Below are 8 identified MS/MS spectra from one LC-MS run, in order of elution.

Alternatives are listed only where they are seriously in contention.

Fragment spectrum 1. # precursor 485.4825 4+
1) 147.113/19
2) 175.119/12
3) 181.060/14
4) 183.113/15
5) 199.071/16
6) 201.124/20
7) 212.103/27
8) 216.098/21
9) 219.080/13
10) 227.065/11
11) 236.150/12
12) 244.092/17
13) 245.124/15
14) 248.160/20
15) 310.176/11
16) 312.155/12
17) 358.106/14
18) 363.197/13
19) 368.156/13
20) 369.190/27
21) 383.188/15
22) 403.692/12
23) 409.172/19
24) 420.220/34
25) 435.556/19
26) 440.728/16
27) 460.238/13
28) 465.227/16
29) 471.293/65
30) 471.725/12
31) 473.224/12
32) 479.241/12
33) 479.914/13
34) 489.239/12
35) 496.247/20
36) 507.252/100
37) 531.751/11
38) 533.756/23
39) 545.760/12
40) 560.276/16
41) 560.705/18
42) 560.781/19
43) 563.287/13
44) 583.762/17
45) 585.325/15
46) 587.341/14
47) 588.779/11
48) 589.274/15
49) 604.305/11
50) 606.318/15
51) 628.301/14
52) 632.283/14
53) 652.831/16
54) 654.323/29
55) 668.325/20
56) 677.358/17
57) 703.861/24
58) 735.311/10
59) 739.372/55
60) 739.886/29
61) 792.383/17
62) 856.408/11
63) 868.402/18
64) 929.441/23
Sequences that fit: {"NEAM(+15.99)AVLQHHDAVSGTSR": "99%"}
Monoisotopic mass: 1937.9014 Da | Precursor error: -0.2 ppm | Share of listed intensity explained: 42% | Protein: Lysosomal alpha-mannosidase (MAN2B1, O00754) | Residues: 437-454 | Organism: Homo sapiens | Neutral mass: 1937.901 Da | Residues whose order the peaks leave open: N1-E2, A3-M4, L7-Q8, T16-S17
Peak assignments: 507.25 -> y5 | 739.37 -> y14²⁺ | 420.22 -> y4 | 654.32 -> y12²⁺ | 703.86 -> y13²⁺ | 533.76 -> y10²⁺ | 929.44 -> y9 | 216.10 -> a2 | 792.38 -> y8 | 244.09 -> b2 | 677.36 -> y7 | 465.23 -> y9²⁺ | 589.27 -> y11-NH3²⁺ | 245.12 -> y2-NH3 | 383.19 -> b10³⁺ | 606.32 -> y6 | 363.20 -> y3 | 219.08 -> internal AM(+15.99) | 175.12 -> y1 | 489.24 -> y5-H2O | 588.78 -> y11-H2O²⁺ | 227.07 -> b2-NH3

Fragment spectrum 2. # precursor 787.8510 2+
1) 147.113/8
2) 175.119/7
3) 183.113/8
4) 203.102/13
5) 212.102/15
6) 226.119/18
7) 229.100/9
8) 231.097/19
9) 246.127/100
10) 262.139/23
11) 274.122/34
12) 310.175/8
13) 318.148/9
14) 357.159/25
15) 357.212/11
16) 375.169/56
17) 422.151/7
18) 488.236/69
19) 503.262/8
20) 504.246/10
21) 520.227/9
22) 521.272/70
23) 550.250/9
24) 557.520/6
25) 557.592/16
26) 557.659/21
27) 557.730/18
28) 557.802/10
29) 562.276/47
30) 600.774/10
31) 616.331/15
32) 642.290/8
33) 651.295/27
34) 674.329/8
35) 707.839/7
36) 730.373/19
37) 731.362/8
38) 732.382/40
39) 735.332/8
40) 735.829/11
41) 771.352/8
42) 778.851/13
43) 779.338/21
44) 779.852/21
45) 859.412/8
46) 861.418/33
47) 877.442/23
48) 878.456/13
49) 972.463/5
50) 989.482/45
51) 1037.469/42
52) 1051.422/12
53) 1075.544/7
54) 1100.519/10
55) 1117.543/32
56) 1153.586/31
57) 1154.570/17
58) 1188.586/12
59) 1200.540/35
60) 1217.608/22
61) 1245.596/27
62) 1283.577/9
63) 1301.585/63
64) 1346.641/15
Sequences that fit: {"C(+57.02)LTYC(+57.02)FNKPEDK": "99%"}
Monoisotopic mass: 1573.6905 Da | Precursor error: -1.9 ppm | Share of listed intensity explained: 46% | Protein: Ubiquitin-ribosomal protein eS31 fusion protein (RPS27A, P62979) | Residues: 145-156 | Organism: Homo sapiens | Neutral mass: 1573.687 Da | Residues whose order the peaks leave open: P9-E10
Peak assignments: 246.13 -> a2 | 488.24 -> y4 | 1301.59 -> y10 | 375.17 -> b3 | 1037.47 -> y8 | 1200.54 -> y9 | 274.12 -> b2 | 651.30 -> y10²⁺ | 357.16 -> b3-H2O | 262.14 -> y2 | 877.44 -> y7 | 779.34 -> parent-NH3²⁺ | 730.37 -> y6 | 616.33 -> y5 | 778.85 -> parent-H2O²⁺ | 600.77 -> y9²⁺ | 1283.58 -> y10-H2O | 520.23 -> b4-H2O | 642.29 -> y10-H2O²⁺ | 147.11 -> y1 | 707.84 -> y11²⁺ | 422.15 -> internal C(+57.02)FN

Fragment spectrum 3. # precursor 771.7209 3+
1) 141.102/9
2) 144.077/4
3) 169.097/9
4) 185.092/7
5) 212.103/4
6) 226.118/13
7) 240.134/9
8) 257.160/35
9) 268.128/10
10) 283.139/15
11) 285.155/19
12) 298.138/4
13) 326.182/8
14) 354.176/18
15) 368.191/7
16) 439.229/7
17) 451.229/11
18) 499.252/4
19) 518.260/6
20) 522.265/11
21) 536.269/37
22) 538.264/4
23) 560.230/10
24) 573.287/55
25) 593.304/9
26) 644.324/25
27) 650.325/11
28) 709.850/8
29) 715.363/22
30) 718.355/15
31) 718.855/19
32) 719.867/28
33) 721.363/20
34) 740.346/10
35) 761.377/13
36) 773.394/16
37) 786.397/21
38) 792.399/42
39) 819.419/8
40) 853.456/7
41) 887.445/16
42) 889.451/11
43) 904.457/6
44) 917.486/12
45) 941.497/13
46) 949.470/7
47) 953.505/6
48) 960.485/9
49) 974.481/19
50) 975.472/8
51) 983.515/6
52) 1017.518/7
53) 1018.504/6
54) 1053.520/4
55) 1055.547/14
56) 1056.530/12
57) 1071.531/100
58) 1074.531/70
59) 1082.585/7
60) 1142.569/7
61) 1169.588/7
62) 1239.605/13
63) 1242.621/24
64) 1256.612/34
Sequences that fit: {"AGGPAPAAGAAPAGGPAPSTAAAPAEEK": "99%"}
Monoisotopic mass: 2312.1397 Da | Precursor error: +0.5 ppm | Share of listed intensity explained: 65% | Protein: Large ribosomal subunit protein P1 (RPLP1, P05386) | Residues: 65-92 | Organism: Homo sapiens | Neutral mass: 2312.141 Da | Residues whose order the peaks leave open: A1-P4, P24-K28
Peak assignments: 1071.53 -> y11 | 1074.53 -> b15 | 573.29 -> y5 | 792.40 -> b11 | 536.27 -> y11²⁺ | 644.32 -> y6 | 1242.62 -> b17 | 715.36 -> y7 | 786.40 -> y8 | 721.36 -> b10 | 974.48 -> y10 | 354.18 -> b5 | 887.45 -> y9 | 283.14 -> b4 | 226.12 -> internal GPA | 761.38 -> y17²⁺ | 650.33 -> b9 | 451.23 -> b6 | 522.27 -> b7 | 889.45 -> b12 | 141.10 -> internal PA-CO | 240.13 -> internal APA | 960.49 -> b13 | 169.10 -> internal PA | 593.30 -> b8 | 326.18 -> a5 | 1142.57 -> y12 | 1017.52 -> b14 | 185.09 -> internal PS | 439.23 -> internal PAAGAA | 368.19 -> internal PAAGA | 212.10 -> internal GGP | 499.25 -> internal PSTAAA | 1053.52 -> y11-H2O | 298.14 -> internal PAE

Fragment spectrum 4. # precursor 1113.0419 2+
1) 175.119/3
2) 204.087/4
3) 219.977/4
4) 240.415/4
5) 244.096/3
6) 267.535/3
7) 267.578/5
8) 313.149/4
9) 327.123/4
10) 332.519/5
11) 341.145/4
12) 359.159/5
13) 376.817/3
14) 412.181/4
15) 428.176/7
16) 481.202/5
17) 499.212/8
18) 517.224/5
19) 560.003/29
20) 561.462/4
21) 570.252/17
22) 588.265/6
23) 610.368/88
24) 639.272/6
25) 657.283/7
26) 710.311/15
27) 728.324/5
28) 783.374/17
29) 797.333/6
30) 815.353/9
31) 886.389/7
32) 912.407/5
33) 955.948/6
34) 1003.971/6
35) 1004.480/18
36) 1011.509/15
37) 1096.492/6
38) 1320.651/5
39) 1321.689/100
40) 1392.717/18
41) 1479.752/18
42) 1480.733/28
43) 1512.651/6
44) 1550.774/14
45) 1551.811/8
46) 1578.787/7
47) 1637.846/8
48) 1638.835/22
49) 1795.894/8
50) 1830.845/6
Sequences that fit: {"ADTAASASASAPAAAAASGDPGPALR": "90%"}
Monoisotopic mass: 2224.0720 Da | Precursor error: -1.2 ppm | Share of listed intensity explained: 58% | Protein: Lysine-specific demethylase 3B (KDM3B, Q7LBC6) | Residues: 18-43 | Organism: Homo sapiens | Neutral mass: 2224.069 Da | Residues whose order the peaks leave open: A1-A4, P12-A15, A16-D20, P21-L25
Peak assignments: 1321.69 -> y15 | 610.37 -> y6 | 1479.75 -> y17 | 1392.72 -> y16 | 570.25 -> b7-H2O | 1011.51 -> y11 | 1550.77 -> y18 | 815.35 -> b10-H2O | 1795.89 -> y21 | 499.21 -> b6-H2O | 1637.85 -> y19 | 886.39 -> b11-H2O | 657.28 -> b8-H2O | 588.27 -> b7 | 728.32 -> b9-H2O | 517.22 -> b6 | 359.16 -> b4 | 412.18 -> b5-H2O | 341.15 -> b4-H2O | 175.12 -> y1

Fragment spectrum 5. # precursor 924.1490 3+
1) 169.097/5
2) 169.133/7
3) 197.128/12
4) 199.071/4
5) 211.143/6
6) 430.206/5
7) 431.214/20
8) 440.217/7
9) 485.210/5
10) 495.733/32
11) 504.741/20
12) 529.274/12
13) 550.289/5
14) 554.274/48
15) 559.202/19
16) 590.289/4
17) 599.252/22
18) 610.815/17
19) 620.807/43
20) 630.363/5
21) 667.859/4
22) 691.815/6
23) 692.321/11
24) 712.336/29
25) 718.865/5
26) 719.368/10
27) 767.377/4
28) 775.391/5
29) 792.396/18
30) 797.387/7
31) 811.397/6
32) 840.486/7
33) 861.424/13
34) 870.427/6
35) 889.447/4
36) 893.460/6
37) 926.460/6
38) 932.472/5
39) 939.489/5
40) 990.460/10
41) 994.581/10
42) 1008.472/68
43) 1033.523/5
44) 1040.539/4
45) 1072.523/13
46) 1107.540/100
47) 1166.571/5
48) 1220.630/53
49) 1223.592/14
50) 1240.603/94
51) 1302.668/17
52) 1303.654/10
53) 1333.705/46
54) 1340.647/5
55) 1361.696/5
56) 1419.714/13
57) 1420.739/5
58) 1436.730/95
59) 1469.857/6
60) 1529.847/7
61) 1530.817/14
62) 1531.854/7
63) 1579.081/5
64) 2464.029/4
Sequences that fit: {"HIADLAGNSEVILPVPAFNVINGGSHAG as its M+1 isotope": "90%"}
Monoisotopic mass: 2768.4246 Da | Share of listed intensity explained: 79% | Protein: Alpha-enolase (ENO1, P06733) | Residues: 133-160 | Organism: Homo sapiens | Neutral mass: 2769.425 Da (M+1 peak) | Residues whose order the peaks leave open: H1-N8, P14-V15, P16-A17, F18-N19, G23-G28
Peak assignments: 1107.54 -> b11 | 1436.73 -> y15 | 1240.60 -> y13 | 1008.47 -> b10 | 1220.63 -> b12 | 554.27 -> b11²⁺ | 1333.71 -> b13 | 620.81 -> y13²⁺ | 495.73 -> b10-H2O²⁺ | 712.34 -> y8 | 599.25 -> y7 | 431.21 -> b9-H2O²⁺ | 504.74 -> b10²⁺ | 792.40 -> b8 | 610.82 -> b12²⁺ | 1072.52 -> y11 | 861.42 -> b9-H2O | 1419.71 -> y15-NH3 | 529.27 -> internal PAFNV | 197.13 -> internal PV | 990.46 -> b10-H2O | 1303.65 -> b26-NH3²⁺ | 719.37 -> y15²⁺ 13C | 169.13 -> internal PV-CO | 440.22 -> b9²⁺ | 211.14 -> internal LP | 811.40 -> y9 | 430.21 -> internal PAFN | 169.10 -> internal PA | 485.21 -> y6 | 718.87 -> y15²⁺

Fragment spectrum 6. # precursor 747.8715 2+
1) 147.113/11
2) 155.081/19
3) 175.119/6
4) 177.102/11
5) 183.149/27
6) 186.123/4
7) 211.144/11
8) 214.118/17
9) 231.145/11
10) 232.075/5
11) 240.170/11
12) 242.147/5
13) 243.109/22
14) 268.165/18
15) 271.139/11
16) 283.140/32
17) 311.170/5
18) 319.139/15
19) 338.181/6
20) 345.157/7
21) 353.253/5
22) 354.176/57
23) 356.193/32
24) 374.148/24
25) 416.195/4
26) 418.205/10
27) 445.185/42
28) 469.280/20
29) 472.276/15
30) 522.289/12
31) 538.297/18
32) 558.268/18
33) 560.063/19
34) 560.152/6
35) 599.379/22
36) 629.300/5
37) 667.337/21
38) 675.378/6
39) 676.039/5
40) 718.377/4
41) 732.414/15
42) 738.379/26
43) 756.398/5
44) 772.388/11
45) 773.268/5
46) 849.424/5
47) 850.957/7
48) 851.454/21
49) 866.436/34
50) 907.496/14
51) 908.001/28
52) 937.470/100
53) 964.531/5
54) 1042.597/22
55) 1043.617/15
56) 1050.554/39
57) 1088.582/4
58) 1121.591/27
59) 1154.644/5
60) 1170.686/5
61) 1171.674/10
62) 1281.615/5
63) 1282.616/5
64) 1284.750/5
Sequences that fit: {"(+43.01)-GLC(+57.02)AIAQAESLRY": "99%"}
Monoisotopic mass: 1493.7297 Da | Precursor error: -0.8 ppm | Share of listed intensity explained: 41% | Protein: Small ribosomal subunit protein uS3 (RPS3, P23396) | Residues: 95-107 | Organism: Homo sapiens | Neutral mass: 1493.728 Da | Residues whose order the peaks leave open: G1-L2, S10-L11, R12-Y13
Peak assignments: 937.47 -> y8 | 445.19 -> b4 | 1050.55 -> y9 | 866.44 -> y7 | 1121.59 -> y10 | 738.38 -> y6 | 374.15 -> b3 | 667.34 -> y5 | 538.30 -> y4 | 558.27 -> b5 | 214.12 -> b2 | 271.14 -> internal AQA | 345.16 -> internal LC(+57.02)A | 338.18 -> y2 | 1282.62 -> y11 13C | 1281.62 -> y11 | 629.30 -> b6 | 186.12 -> a2 | 416.20 -> internal C(+57.02)AIA

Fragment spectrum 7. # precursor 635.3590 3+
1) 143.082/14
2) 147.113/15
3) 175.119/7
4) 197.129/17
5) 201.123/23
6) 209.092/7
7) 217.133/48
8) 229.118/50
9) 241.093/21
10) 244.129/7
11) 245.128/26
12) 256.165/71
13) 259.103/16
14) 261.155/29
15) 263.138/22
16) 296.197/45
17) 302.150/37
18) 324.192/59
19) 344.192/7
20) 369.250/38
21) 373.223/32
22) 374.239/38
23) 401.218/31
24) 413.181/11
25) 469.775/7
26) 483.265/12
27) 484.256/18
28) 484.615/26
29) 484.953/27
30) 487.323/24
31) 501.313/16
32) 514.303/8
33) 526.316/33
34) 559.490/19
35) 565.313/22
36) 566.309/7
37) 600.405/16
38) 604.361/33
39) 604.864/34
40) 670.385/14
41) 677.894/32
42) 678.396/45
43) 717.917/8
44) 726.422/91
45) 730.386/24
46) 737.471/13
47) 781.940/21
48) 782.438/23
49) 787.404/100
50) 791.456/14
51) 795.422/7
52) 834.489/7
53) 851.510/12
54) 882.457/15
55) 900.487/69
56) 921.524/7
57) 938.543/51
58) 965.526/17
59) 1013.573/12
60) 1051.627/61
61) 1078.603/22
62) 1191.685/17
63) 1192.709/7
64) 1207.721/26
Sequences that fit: {"(-17.03)-QLVEPFGVISNHLILNK": "99%"}
Monoisotopic mass: 1903.0567 Da | Precursor error: -0.8 ppm | Share of listed intensity explained: 57% | Protein: Matrin-3 (MATR3, P43243) | Residues: 417-433 | Organism: Homo sapiens | Neutral mass: 1903.055 Da | Residues whose order the peaks leave open: Q1-V3, G7-V8
Peak assignments: 726.42 -> y13²⁺ | 1051.63 -> y9 | 324.19 -> b3 | 938.54 -> y8 | 229.12 -> internal VE | 217.13 -> internal PF-CO | 678.40 -> y12²⁺ 13C | 296.20 -> a3 | 374.24 -> y3 | 302.15 -> internal PFG | 604.86 -> y11²⁺ 13C | 604.36 -> y11²⁺ | 526.32 -> y9²⁺ | 677.89 -> y12²⁺ | 401.22 -> internal PFGV | 261.16 -> y2 | 245.13 -> internal PF | 1207.72 -> y11 | 487.32 -> y4 | 782.44 -> y14-H2O²⁺ 13C | 201.12 -> internal IS | 781.94 -> y14-H2O²⁺ | 197.13 -> a2 | 600.41 -> y5 | 147.11 -> y1 | 737.47 -> y6 | 851.51 -> y7 | 514.30 -> internal PFGVI | 244.13 -> y2-NH3 | 469.78 -> y8²⁺ | 834.49 -> y7-NH3

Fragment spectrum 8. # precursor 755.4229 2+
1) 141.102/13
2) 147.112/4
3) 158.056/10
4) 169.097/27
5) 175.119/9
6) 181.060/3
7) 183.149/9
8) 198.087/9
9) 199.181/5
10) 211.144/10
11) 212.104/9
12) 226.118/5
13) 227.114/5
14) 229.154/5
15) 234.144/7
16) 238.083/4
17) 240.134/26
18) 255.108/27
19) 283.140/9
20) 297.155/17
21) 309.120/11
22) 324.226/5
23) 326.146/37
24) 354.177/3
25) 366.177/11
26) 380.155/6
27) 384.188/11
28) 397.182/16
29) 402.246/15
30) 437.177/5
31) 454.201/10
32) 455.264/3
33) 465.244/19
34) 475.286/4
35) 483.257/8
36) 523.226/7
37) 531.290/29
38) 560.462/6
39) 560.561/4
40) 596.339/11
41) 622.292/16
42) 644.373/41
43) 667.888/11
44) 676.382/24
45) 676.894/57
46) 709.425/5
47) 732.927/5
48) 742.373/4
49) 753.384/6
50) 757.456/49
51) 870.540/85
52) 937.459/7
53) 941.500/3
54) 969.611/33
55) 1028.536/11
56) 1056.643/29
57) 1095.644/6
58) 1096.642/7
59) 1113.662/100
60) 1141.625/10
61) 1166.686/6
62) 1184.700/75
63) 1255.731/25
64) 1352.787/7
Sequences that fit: {"(+43.01)-NPAAGSVILLENLR": "99%"}
Monoisotopic mass: 1508.8311 Da | Precursor error: +0.1 ppm | Share of listed intensity explained: 80% | Protein: Phosphoglycerate kinase 1 (PGK1, P00558) | Residues: 110-123 | Organism: Homo sapiens | Neutral mass: 1508.831 Da | Residues whose order the peaks leave open: N12-L13
Peak assignments: 1113.66 -> y10 | 870.54 -> y7 | 1184.70 -> y11 | 676.89 -> y13²⁺ | 757.46 -> y6 | 644.37 -> y5 | 326.15 -> b3 | 969.61 -> y8 | 1056.64 -> y9 | 531.29 -> y4 | 169.10 -> internal PA | 255.11 -> b2 | 240.13 -> internal PAA | 1255.73 -> y12 | 297.16 -> internal PAAG | 622.29 -> b7-H2O | 397.18 -> b4 | 402.25 -> y3 | 141.10 -> internal PA-CO | 667.89 -> y13-H2O²⁺ | 309.12 -> b3-NH3 | 384.19 -> internal PAAGS | 454.20 -> b5 | 158.06 -> b1 | 175.12 -> y1 | 483.26 -> internal PAAGSV | 1352.79 -> y13 | 523.23 -> b6-H2O | 1096.64 -> y10-NH3 | 380.16 -> b4-NH3 | 1095.64 -> y10-H2O | 1166.69 -> y11-H2O | 753.38 -> b8 | 437.18 -> b5-NH3 | 227.11 -> a2 | 238.08 -> b2-NH3

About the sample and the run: Organism(s): Homo sapiens. Recorded for this sample: strain: NB4; material: cells; medium: RPMI-1640; method: label-free nanoLC-MS/MS, Q Exactive, Top10 HCD. These are HCD spectra.